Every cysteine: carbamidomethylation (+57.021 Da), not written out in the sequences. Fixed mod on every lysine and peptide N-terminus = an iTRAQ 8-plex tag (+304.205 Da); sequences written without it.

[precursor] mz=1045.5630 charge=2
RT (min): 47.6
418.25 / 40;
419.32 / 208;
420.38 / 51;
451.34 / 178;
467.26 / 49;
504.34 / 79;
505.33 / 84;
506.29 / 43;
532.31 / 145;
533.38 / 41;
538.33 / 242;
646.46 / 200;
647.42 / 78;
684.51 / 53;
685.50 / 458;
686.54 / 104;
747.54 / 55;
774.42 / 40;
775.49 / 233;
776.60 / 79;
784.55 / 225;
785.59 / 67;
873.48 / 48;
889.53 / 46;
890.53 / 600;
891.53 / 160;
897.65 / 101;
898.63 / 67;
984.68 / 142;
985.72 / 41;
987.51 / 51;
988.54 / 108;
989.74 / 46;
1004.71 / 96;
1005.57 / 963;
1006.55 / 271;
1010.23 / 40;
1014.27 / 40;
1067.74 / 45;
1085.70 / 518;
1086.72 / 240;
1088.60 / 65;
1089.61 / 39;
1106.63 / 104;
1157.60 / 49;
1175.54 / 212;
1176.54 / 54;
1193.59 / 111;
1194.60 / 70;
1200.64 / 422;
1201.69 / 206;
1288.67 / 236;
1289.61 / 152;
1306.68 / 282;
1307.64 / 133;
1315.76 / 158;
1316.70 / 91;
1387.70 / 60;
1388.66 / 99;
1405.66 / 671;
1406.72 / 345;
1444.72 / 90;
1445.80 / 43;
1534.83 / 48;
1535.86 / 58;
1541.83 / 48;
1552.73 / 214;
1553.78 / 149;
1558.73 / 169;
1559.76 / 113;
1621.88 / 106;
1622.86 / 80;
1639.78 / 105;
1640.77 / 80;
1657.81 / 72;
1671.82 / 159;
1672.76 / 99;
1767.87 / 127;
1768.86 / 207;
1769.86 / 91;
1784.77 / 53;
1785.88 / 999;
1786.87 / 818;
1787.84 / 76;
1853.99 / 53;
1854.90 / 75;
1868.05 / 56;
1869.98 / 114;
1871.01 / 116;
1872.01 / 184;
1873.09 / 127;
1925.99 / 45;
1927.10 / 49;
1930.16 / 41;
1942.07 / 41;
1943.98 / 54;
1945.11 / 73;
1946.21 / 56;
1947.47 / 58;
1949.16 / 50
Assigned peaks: y1 (451.34); y2 (538.33); y3 (685.50); y4 (784.55); y5 (897.65); y6 (984.68); y7 (1085.70); y8 (1200.64); y9 (1315.76); y10 (1444.72); y11 (1558.73); y12 (1671.82); b1 (419.32); b2 (532.31); b3 (646.46); b4 (775.49); b5 (890.53); b6 (1005.57); b7 (1106.63); b8 (1193.59); b9 (1306.68); b10 (1405.66); b11 (1552.73); b12 (1639.78); y7-H2O (1067.74); y11-NH3 (1541.83); b5-NH3 (873.48); b6-H2O (987.51); b6-NH3 (988.54); b7-H2O (1088.60); b8-H2O (1175.54); b9-H2O (1288.67); b10-H2O (1387.70); b10-NH3 (1388.66); b11-H2O (1534.83); b11-NH3 (1535.86); b12-H2O (1621.88); a2 (504.34); a4 (747.54); b1+i (420.38); b2+i (533.38); b3+i (647.42); y3+i (686.54); b4+i (776.60); y4+i (785.59); b5+i (891.53); y5+i (898.63); y6+i (985.72); b6-NH3+i (989.74); b6+i (1006.55); y7+i (1086.72); b8+i (1194.60); y8+i (1201.69); b9-H2O+i (1289.61); b9+i (1307.64); y9+i (1316.70); b10+i (1406.72); y10+i (1445.80); b11+i (1553.78); y11+i (1559.76); b12+i (1640.77); y12+i (1672.76)
Candidate: NLNEDDTSLVFSK
Confidence: 99%
Could also be: none
Modified residues: only the fixed ones; Molecular formula: C77[13C]14H148N22[15N]2O31; Backbone bonds with an ion: 12 of 12; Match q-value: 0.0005; Source protein: Neurolysin, mitochondrial (Nln, P42676); Position in protein: 205-217; Measured neutral mass: 2089.111 Da; Order not fixed by the main ion series: none

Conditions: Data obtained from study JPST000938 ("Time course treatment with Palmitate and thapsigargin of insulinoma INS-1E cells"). Organism: Rattus rattus. Recorded for this sample: material: INS-1E insulinoma cells; strain: INS-1E. The sample was digested using trypsin. Fragment spectra were generated by CID and measured on LTQ Orbitrap Velos. The fragment scans are low resolution (about ±0.5 m/z).